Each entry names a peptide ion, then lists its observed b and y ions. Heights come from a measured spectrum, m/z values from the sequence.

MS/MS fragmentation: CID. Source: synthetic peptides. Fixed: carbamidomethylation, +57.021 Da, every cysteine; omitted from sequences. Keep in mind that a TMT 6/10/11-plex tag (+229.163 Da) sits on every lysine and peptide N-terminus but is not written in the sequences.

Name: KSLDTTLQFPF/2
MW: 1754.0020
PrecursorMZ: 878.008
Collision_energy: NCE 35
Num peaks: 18
263.139 30 y2
410.207 50 y3
552.837 50 b6++
587.428 30 b1
609.379 130 b7++
651.350 10 y5
673.408 999 b8++
674.460 60 b2
746.942 769 b9++
787.544 20 b3
795.469 80 b10++
853.445 20 y7
902.571 60 b4
1003.619 20 b5
1104.667 30 b6
1217.751 80 b7
1345.809 140 b8
1492.878 110 b9

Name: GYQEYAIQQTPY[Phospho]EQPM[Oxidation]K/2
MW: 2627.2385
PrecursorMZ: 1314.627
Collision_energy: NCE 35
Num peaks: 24
376.276 50 y1
450.255 40 b2
578.314 120 b3
620.364 320 y3
707.356 300 b4
748.422 110 y4
844.402 10 y11++
870.419 360 b5
877.465 50 y5
879.920 10 y12++
941.457 719 b6
1025.973 10 y14++
1054.541 999 b7
1120.495 120 y6
1182.599 549 b8
1217.547 779 y7
1318.595 10 y8
1411.706 759 b10
1446.654 10 y9
1687.796 70 y11
1751.788 30 b12
1758.833 60 y12
1880.831 90 b13
1921.897 50 y13

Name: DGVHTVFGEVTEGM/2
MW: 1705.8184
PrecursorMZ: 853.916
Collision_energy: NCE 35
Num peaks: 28
336.122 22 y3
345.197 88 b1
402.219 33 b2
437.170 77 y4
493.269 165 b7++
501.287 154 b3
521.780 132 b8++
536.238 55 y5
586.301 823 b9++
635.835 999 b10++
638.346 220 b4
665.281 22 y6
686.359 362 b11++
722.303 88 y7
739.394 198 b5
750.880 702 b12++
779.391 779 b13++
838.462 494 b6
869.371 143 y8
968.439 66 y9
985.530 472 b7
1042.552 88 b8
1069.487 44 y10
1171.594 307 b9
1206.546 66 y11
1270.663 351 b10
1362.636 55 y13
1371.711 22 b11

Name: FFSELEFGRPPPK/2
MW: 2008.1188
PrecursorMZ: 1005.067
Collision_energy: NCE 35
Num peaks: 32
376.276 170 y1
377.239 160 b1
473.328 320 y2
514.316 40 y7++
524.307 120 b2
570.381 230 y3
611.339 100 b3
635.379 100 y9++
667.434 999 y4
671.853 30 b9++
699.901 10 y10++
720.380 20 b10++
740.382 360 b4
743.417 40 y11++
768.906 40 b11++
816.951 40 y12++
817.432 120 b12++
823.535 70 y5
853.466 220 b5
880.557 190 y6
982.508 470 b6
1027.625 350 y7
1129.577 160 b7
1156.668 170 y8
1186.598 100 b8
1269.752 230 y9
1342.699 789 b9
1398.794 60 y10
1439.752 30 b10
1485.826 150 y11
1632.895 120 y12
1633.858 160 b12

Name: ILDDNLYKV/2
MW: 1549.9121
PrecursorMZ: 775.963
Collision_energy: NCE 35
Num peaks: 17
343.254 210 b1
376.249 30 y4++
456.338 140 b2
475.344 160 y2
571.365 809 b3
604.840 10 y8++
638.407 180 y3
686.392 669 b4
717.424 999 b8++
751.492 90 y4
800.435 60 b5
865.534 609 y5
913.519 130 b6
980.561 589 y6
1076.583 90 b7
1095.588 220 y7
1208.672 290 y8

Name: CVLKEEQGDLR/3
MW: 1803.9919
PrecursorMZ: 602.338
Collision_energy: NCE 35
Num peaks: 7
288.203 180 y2
480.309 10 b4++
544.831 20 b5++
609.352 20 b6++
673.381 20 b7++
759.405 999 b9++
815.947 20 b10++